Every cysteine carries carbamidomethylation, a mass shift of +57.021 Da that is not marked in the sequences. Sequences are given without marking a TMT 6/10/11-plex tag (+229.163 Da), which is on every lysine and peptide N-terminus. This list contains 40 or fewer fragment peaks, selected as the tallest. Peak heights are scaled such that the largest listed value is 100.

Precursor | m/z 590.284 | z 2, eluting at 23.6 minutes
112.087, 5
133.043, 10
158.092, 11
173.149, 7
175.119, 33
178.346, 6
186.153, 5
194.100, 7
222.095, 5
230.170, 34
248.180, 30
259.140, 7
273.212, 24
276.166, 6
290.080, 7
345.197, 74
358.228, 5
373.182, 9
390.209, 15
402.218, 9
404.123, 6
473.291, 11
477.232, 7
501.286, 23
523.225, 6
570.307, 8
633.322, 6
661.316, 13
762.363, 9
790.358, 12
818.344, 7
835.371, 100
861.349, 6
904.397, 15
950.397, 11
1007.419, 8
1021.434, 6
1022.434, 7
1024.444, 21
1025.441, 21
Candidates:
1. N[Deamidated]GVCENTR (0.99)
Intensity explained: 69% | Backbone bonds with an ion: 7 of 7 | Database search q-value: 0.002
Fragment matches: imm. R-17 112.09 | imm. C(cam) 133.04 | y1-17 158.09 | y1 175.12 | cleaved tag 230.17 | y2-17 259.14 | y2 276.17 | int CE 290.08 | b1 345.20 | y3-17 373.18 | y3 390.21 | b2 402.22 | int CEN 404.12 | a3 473.29 | b3 501.29 | a4 633.32 | b4 661.32 | a5 762.36 | b5 790.36 | y7-17 818.34 | y7 835.37 | b6 904.40

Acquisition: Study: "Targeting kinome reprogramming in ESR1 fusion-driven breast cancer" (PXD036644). Species listed for the study: Homo sapiens and Mus musculus. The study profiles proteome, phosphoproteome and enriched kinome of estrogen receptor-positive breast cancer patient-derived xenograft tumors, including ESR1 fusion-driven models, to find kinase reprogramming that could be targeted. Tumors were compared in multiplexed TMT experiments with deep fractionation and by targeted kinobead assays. Sample details: material: patient-derived xenograft tumor; clinical group: ER-positive breast cancer; fraction: 04. Proteolysis: trypsin. MS/MS on LTQ Orbitrap, fragmentation by HCD.